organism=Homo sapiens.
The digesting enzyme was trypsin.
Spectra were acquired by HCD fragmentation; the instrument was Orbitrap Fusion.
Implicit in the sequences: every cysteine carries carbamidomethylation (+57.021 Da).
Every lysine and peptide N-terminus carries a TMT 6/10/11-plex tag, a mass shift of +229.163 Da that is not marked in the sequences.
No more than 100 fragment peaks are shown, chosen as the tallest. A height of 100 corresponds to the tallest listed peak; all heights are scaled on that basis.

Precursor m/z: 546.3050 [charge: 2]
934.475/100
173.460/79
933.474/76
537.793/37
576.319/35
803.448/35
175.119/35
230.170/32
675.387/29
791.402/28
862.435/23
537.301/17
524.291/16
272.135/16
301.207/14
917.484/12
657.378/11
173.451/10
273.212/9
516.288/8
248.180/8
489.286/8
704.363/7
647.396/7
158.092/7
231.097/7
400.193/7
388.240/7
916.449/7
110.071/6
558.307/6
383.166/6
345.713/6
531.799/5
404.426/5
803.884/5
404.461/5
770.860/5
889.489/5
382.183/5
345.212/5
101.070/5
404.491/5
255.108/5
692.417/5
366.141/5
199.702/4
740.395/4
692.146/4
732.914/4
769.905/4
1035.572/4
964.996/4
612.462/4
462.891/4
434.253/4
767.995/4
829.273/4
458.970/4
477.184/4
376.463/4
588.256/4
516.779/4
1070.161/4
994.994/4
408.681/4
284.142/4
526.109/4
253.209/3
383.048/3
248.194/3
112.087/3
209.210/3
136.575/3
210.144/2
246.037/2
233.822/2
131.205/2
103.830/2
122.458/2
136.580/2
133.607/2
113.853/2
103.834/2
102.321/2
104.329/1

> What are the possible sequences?
ASTSVQNR
Confidence in the match: high
Competing matches: nothing close

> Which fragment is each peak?
101.07 is immonium Q, 112.09 is immonium R-NH3, 158.09 is y1-NH3, 175.12 is y1, 230.17 is intact tag, 272.14 is y2-NH3, 273.21 is a1, 301.21 is b1, 388.24 is b2, 400.19 is y3-NH3, 489.29 is b3, 516.29 is y4, 537.30 is precursor-H2O²⁺, 537.79 is precursor-NH3²⁺, 558.31 is b4-H2O, 576.32 is b4, 647.40 is a5, 657.38 is b5-H2O, 675.39 is b5, 704.36 is y6, 791.40 is y7, 803.45 is b6, 889.49 is a7, 917.48 is b7

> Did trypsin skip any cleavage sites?
No, none.

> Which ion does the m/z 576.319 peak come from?
The annotation at m/z 576.319 is b4, which stands for the first 4 residues (ASTS), charge 1+.

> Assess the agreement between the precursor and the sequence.
The theoretical m/z is 546.3040, which gives an error of +1.9 ppm.